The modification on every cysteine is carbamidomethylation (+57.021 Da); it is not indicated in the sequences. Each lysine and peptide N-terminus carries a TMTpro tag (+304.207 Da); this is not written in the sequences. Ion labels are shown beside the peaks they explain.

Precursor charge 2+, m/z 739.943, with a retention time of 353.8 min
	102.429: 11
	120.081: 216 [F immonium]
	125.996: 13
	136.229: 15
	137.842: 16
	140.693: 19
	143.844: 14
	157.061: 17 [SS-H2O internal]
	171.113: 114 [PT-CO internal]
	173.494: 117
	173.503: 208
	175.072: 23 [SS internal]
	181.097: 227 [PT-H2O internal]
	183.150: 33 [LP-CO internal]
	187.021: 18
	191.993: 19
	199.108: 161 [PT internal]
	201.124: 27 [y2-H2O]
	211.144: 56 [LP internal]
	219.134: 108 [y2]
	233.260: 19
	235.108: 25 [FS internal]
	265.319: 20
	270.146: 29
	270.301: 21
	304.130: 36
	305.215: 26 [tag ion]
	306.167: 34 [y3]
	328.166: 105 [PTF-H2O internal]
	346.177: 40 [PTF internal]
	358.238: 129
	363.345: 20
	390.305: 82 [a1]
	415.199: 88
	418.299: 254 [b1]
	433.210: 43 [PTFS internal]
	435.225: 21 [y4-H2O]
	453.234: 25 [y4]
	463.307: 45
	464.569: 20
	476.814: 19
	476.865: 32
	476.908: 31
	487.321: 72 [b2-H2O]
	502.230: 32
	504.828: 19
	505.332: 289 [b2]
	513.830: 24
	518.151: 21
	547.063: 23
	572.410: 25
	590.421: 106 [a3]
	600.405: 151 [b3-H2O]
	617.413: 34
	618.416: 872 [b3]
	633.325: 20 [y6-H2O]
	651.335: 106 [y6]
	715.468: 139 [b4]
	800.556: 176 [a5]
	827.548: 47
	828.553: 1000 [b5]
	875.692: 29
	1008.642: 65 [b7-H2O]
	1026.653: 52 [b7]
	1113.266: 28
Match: ISLPLPTFSSL, probability 0.99
PTMs: only the fixed ones; Chemical formula: C64[13C]7H116N12[15N]2O19; Matched intensity: 79%; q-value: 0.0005; Protein match: Vimentin (Vim, P20152); Position in protein: 411-421; Observed mass: 1477.871 Da; Order taken from the database: P6-T7, S10-L11

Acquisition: The sample was obtained from Mus musculus. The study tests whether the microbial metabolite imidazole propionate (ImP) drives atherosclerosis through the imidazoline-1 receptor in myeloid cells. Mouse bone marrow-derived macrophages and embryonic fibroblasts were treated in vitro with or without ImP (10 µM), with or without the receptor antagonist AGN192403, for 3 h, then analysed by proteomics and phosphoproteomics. The sample was digested using trypsin. Measured on Orbitrap Fusion (HCD).